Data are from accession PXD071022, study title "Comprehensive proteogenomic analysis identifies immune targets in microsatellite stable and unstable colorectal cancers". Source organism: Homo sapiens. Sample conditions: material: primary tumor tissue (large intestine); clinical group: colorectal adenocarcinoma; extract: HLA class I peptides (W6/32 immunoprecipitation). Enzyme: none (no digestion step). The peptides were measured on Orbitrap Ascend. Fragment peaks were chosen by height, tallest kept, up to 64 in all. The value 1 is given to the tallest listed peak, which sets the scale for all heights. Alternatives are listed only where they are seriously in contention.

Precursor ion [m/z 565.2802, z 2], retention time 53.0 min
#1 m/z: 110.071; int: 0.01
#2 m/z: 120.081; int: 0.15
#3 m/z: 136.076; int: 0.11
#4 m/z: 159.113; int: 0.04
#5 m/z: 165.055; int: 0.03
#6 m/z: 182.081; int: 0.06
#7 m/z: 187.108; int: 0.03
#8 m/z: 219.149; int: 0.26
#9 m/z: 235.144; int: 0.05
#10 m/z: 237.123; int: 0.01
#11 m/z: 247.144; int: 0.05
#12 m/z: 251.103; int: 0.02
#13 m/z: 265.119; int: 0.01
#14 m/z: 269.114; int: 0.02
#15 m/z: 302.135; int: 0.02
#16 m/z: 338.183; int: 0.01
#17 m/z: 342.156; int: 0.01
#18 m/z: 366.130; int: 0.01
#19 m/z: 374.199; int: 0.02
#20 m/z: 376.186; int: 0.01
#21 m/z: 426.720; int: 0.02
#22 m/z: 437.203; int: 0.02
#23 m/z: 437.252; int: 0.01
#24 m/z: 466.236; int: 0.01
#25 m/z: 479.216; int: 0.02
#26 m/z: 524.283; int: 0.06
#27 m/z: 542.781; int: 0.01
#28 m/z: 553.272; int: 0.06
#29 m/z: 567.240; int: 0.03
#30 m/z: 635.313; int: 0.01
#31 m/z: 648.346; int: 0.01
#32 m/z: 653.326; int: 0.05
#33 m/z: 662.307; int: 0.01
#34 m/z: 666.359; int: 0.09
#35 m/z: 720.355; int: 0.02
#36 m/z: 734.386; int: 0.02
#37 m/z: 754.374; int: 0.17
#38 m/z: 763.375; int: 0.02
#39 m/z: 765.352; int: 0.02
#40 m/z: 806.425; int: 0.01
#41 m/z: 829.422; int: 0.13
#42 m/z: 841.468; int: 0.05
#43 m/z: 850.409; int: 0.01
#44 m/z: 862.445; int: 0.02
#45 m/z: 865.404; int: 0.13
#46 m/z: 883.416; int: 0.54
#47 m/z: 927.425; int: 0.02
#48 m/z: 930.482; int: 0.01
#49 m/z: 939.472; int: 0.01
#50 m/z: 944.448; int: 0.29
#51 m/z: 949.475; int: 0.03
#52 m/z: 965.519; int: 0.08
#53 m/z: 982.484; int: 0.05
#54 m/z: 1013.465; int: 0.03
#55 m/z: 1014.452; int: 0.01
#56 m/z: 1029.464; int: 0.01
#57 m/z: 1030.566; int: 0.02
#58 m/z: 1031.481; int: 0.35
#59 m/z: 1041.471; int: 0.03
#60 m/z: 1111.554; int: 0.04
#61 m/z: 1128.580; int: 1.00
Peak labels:
| m/z | ion |
|---|---|
| 182.081 | y1 |
| 338.183 | y2 |
| 437.252 | y3 |
| 524.283 | y4 |
| 653.326 | y5 |
| 754.374 | y6 |
| 883.416 | y7 |
| 982.484 | y8 |
| 247.144 | b2 |
| 376.186 | b3 |
| 635.313 | y5-18 |
| 865.404 | y7-18 |
| 219.149 | a2 |
| 120.081 | imm F |
| 136.076 | imm Y |
First choice: FVETESVRY
Assignment confidence: firm
Modified residues: none
Molecular formula: C51H76N12O17
Error: +0.6 ppm
Backbone bonds with an ion: 8 of 8
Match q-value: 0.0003
From protein: Coatomer subunit delta (ARCN1, P48444)
Location: 48-56
Neutral mass: 1128.546 Da
Order not shown by the fragments: none
Likely co-fragmented peptide: VSDYLRQSY, 2+, precursor 565.78. Ions: b2 187.108, y2 269.114, b3 302.135, y4 553.272, y5 666.359, b6 734.386, y6 829.422, b7 862.445, y7 944.448, b8 949.475, y8 1031.481